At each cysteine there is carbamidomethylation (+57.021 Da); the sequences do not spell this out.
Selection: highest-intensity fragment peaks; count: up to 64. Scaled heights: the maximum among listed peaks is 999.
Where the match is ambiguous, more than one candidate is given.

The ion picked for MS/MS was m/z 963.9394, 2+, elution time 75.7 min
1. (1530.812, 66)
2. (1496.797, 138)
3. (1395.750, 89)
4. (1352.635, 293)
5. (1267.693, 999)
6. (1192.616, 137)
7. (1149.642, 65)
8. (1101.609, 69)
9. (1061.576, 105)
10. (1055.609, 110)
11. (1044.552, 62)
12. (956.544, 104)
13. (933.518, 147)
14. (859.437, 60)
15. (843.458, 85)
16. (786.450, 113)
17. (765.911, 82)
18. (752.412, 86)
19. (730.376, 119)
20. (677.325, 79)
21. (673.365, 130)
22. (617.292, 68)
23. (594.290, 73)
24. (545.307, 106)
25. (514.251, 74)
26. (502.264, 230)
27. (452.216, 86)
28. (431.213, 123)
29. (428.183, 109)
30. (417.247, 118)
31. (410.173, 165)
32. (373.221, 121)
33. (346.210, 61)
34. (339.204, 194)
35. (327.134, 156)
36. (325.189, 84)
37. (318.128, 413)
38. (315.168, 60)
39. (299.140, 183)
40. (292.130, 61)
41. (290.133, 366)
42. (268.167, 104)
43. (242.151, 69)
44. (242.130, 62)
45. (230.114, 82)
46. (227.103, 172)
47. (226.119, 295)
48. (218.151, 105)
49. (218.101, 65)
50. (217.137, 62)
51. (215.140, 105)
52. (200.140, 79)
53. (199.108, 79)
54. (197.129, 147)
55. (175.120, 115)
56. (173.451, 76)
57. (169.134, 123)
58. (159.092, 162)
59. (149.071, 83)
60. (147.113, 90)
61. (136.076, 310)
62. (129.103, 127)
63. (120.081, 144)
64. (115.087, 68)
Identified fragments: 175.120: y1, 752.412: y6, 1352.635: y11, 327.134: b2, 428.183: b3, 410.173: b3-H2O, 299.140: a2, 120.081: immonium F, 136.076: immonium Y
Assignment: YYTFPEEMNPFLGYR 0.75
Neutral mass: 1925.864 Da

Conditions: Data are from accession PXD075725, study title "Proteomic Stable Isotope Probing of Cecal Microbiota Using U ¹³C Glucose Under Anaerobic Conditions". The sample: organism: mouse cecal microbiota; treatment: 100% U-13C glucose labelling; medium: deoxygenated M9 medium with 0.3 g/L sodium thioglycolate; setting: anaerobic incubation. Protein digestion was performed with trypsin. The mass spectrometer used was Orbitrap Fusion Lumos, with HCD as the fragmentation method.